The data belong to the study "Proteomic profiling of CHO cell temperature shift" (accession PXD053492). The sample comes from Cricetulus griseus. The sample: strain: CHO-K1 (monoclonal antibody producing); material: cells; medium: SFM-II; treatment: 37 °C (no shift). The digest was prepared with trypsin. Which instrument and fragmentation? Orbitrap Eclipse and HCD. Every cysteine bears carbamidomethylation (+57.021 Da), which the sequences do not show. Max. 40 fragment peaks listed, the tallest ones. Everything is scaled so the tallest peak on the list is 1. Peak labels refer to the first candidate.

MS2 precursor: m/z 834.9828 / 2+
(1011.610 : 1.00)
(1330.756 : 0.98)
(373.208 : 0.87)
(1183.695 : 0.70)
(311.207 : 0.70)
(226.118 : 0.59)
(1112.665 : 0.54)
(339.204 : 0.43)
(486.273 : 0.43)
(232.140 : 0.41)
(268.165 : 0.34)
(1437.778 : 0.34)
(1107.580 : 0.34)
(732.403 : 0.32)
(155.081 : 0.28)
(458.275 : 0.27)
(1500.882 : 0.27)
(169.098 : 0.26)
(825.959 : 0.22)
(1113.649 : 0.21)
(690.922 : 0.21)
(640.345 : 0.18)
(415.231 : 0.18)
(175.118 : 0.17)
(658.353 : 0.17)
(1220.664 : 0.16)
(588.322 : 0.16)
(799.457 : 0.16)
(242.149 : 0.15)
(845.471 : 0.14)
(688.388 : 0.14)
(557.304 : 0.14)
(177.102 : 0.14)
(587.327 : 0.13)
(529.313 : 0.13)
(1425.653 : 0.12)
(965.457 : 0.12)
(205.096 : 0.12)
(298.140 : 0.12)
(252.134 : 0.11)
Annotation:
PG internal: 155.081
b2: 169.098
b3: 226.118
PGL internal: 268.165
a4: 311.207
b4: 339.204
y3: 373.208
PGLF internal: 415.231
a5: 458.275
b5: 486.273
a6: 529.313
b6: 557.304
b7-H2O: 640.345
b7: 658.353
y6: 688.388
y15²⁺: 799.457
y9: 1011.610
y10: 1112.665
b12: 1183.695
y12: 1330.756
y14: 1500.882
ID: APGLFATPLLTTLPEK
Posterior probability: 99%
Also possible: none
PTMs: none | Elemental formula: C79H129N17O22 | Calculated mass: 1667.9498 Da | Cleavages seen: 10 of 15 | Precursor neutral mass: 1667.951 Da | Residues the ladder does not order: P8-L10, P14-K16